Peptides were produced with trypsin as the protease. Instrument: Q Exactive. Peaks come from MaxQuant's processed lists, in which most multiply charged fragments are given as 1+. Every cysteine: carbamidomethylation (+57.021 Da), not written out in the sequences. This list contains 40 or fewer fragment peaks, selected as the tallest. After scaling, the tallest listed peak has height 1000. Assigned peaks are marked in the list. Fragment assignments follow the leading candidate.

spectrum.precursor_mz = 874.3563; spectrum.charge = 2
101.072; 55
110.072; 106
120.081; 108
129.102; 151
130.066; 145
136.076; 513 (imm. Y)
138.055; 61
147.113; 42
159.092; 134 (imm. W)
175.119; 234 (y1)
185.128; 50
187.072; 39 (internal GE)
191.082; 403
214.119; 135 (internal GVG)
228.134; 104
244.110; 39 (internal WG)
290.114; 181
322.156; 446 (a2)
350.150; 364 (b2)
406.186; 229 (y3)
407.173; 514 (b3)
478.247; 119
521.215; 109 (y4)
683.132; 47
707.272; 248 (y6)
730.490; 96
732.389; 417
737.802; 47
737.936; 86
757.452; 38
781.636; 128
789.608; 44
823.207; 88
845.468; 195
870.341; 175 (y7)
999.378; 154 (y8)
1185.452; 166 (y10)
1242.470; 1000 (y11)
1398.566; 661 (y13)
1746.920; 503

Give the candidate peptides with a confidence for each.
YWGVGGEEYGEDACR
Match confidence: almost certain
Other candidates: none found